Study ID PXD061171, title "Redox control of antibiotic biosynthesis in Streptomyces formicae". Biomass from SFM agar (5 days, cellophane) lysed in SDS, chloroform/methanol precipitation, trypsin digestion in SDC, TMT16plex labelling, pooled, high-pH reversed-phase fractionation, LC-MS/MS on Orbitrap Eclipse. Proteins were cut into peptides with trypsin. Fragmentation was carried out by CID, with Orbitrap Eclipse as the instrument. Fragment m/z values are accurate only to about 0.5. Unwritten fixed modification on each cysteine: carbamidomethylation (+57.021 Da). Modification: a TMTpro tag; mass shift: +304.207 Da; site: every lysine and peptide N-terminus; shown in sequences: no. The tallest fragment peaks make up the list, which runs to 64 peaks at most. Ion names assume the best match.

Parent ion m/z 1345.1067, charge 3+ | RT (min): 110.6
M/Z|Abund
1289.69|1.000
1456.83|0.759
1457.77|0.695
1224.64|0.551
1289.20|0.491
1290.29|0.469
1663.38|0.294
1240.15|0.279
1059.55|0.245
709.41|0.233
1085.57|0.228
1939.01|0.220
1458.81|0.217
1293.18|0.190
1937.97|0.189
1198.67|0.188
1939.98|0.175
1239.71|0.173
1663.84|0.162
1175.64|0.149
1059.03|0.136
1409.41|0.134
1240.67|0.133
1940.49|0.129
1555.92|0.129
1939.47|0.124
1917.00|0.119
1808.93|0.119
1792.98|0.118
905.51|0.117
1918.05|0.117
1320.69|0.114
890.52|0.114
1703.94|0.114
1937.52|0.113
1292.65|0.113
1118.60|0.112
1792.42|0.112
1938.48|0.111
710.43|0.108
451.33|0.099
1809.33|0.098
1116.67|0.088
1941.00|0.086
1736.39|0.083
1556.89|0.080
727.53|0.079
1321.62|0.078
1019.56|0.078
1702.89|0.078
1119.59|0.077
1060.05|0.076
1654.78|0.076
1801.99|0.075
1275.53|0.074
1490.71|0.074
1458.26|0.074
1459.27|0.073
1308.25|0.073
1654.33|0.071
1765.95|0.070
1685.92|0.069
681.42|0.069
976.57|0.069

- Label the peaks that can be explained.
  451.33 [y(1)] | 681.42 [a(4)] | 709.41 [b(4)] | 710.43 [b(4) iso1] | 727.53 [y(3)] | 890.52 [y(4)] | 905.51 [b(6)] | 976.57 [b(7)] | 1019.56 [y(5)] | 1059.03 [y(13)(2+)] | 1116.67 [y(14)(2+)] | 1118.60 [y(6)] | 1119.59 [y(6) iso1] | 1175.64 [b(17)(2+)] | 1240.15 [b(18)(2+)] | 1289.69 [b(19)(2+)] | 1292.65 [a(10)] | 1308.25 [y(18)(2+)] | 1320.69 [b(10)] | 1321.62 [b(10) iso1] | 1456.83 [y(10)] | 1457.77 [y(10) iso1] | 1458.26 [b(23)(2+)] | 1490.71 [b(12)] | 1555.92 [y(11)] | 1556.89 [y(11) iso1] | 1663.38 [y(25)(2+)] | 1685.92 [b(14)-NH3] | 1702.89 [b(14)] | 1736.39 [y(26)(2+)] | 1792.42 [b(28)(2+)] | 1801.99 [b(15)] | 1808.93 [y(28)(2+)] | 1917.00 [b(16)] | 1918.05 [b(16) iso1]

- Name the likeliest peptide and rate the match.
    ISGFPVATQDVALVVDKEVPAAVVEYYLK (high)

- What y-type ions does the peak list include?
  y1, y3, y4, y5, y6, y10, y11, y13, y14, y18, y25, y26 and y28.

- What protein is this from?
  Phenylalanine--tRNA ligase beta subunit (pheT, A0A291Q3X9), residues 741 to 769.

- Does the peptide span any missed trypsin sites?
  The number of missed sites is 1: after K17.

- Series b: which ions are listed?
  b4, b6, b7, b10, b12, b14, b15, b16, b17, b18, b19, b23 and b28.